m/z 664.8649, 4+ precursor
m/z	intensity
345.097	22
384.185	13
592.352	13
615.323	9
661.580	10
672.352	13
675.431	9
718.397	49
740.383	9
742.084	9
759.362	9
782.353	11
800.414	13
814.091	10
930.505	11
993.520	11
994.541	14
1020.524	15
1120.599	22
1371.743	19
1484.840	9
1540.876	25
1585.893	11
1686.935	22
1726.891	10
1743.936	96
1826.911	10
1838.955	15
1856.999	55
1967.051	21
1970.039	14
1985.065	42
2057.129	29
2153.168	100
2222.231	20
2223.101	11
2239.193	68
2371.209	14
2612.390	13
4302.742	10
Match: VVSMSPAQLGTTIYKEFEKRKML
P(correct): 0.90
Competing matches: -
Mods: none
Formula: C119H198N30O34S2
Monoisotopic mass: 2655.4128 Da
Error: +6.6 ppm
Bonds covered: 12 of 22
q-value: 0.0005
Taxon: Mus musculus
Neutral mass: 2655.430 Da
Order not fixed by the main ion series: P6-A7, Y14-E18, K19-L23
Peaks accounted for: [(2153.168, "y18+"), (1743.936, "y14+"), (1856.999, "y15+"), (718.397, "y18+++"), (1985.065, "y16+"), (1686.935, "y13+"), (1120.599, "y19++"), (1967.051, "y16-H2O+"), (2222.231, "y19-H2O+"), (1371.743, "y10+"), (2371.209, "y20+"), (384.185, "int SPAQ"), (1585.893, "y12+"), (1726.891, "y14-NH3+"), (1484.840, "y11+"), (675.431, "y5+"), (615.323, "y21++++")]

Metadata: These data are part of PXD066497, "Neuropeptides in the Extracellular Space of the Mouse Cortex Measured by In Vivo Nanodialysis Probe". Sampled organism(s): Mus musculus. Neuropeptides in the extracellular space of mouse primary somatosensory cortex were sampled in vivo with a membrane-free silicon nanodialysis probe and analysed by LC-MS (DDA-PASEF discovery, PRM-PASEF targeted). Somatosensory cortex tissue extracts were analysed by DDA to build a spectral library and to compare peptides with local mRNA expression. These peptides were analyzed without prior protease digestion. The instrument was timsTOF Pro.